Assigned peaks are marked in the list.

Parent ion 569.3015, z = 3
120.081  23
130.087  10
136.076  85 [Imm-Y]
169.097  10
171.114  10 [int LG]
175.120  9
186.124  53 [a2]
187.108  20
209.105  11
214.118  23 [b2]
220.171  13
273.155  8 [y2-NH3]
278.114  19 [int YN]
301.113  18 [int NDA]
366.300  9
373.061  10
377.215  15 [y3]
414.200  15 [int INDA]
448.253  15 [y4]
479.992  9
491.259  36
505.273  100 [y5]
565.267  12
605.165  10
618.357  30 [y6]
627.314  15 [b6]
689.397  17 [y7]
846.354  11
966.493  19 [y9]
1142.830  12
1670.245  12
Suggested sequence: NVINDAIYNALGASTR(+14.02)
Confidence: favoured

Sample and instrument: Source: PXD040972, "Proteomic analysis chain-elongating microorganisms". Sample details: organism: Clostridium kluyveri-dominated enrichment culture; material: cell pellet; medium: mineral medium. Proteins were subjected to digestion with trypsin. Instrument: Q Exactive; fragmentation: HCD.